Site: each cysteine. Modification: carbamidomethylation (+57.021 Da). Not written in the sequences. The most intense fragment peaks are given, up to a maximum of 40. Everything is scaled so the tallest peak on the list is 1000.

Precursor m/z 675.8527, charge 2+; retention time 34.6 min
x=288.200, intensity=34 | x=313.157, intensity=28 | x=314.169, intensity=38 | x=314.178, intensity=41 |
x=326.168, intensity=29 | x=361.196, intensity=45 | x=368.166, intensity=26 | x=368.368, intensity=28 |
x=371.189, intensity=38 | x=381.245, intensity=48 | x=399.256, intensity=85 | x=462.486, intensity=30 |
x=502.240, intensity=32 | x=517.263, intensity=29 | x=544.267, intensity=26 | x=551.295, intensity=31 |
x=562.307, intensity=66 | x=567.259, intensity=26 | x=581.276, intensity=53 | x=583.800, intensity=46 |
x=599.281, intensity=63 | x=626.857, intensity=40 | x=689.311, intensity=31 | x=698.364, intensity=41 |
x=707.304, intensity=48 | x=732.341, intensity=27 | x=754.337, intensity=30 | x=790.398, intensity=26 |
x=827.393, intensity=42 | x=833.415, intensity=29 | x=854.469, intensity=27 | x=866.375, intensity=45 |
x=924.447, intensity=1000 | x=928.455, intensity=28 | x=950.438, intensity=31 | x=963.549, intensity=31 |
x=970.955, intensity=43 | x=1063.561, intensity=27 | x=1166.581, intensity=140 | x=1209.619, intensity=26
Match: ALELPEVYMSAK
Confidence: confident, 99%
Elemental formula: C61H99N13O19S
Precursor mass error: +0.6 ppm
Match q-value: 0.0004
Order not shown by the fragments: A1-L2, Y8-K12
Fragment assignments:
  599.281 y5
  698.364 y6
  827.393 y7
  924.447 y8
  1166.581 y10
  583.800 y10^2+
  314.169 b3
  581.276 y5-18
  326.168 int PEV
  707.304 int PEVYMS

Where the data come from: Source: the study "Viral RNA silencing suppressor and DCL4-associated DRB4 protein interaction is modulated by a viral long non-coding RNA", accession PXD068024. The biological material was derived from Nicotiana benthamiana. The sample: material: leaf; treatment: TurboID-EYFP-p14 (bait); extract: streptavidin enrichment of biotinylated proteins; dose: 200 µM biotin; time: 40 h post-infiltration plus 6 h biotin; method: timsTOF Pro 2, DDA. The proteins underwent trypsin digestion.